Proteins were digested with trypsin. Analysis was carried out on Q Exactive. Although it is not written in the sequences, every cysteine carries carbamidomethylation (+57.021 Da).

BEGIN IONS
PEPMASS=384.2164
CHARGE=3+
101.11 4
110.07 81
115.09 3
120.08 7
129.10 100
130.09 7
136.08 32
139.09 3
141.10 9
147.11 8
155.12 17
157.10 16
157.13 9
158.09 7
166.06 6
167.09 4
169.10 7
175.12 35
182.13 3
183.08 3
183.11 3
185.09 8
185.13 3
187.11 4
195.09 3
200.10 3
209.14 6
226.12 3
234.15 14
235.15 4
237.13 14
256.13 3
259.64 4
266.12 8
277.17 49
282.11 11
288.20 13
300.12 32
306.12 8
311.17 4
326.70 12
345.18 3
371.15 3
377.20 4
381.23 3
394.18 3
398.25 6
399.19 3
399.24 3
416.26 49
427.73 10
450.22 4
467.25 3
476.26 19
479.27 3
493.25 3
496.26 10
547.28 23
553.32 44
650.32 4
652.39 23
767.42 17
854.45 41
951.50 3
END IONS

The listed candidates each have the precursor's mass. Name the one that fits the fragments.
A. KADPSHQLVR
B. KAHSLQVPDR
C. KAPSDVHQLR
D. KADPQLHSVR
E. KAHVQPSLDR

KAPSDVHQLR, labeled C.

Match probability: 99%
Assigned peaks: 110.07 Imm-H | 277.17 y4 2+ | 416.26 y3 | 553.32 y4 | 854.45 y7 | 175.12 y1 | 300.12 internal PSD | 652.39 y5 | 476.26 y8 2+ | 767.42 y6 | 157.10 internal PS-CO | 237.13 internal VH | 288.20 y2 | 326.70 y5 2+ | 282.11 internal PSD-H2O | 427.73 y7 2+ | 141.10 internal AP-CO | 185.09 internal PS | 266.12 internal HQ | 158.09 y1-NH3 | 169.10 internal AP | 209.14 internal VH-CO | 398.25 y3-H2O | 101.11 a1 | 399.24 y3-NH3 | 183.11 b2-NH3 | 182.13 b2-H2O | 371.15 internal APSD | 467.25 y8-H2O 2+ | 399.19 internal PSDV | 256.13 internal APS | 951.50 y8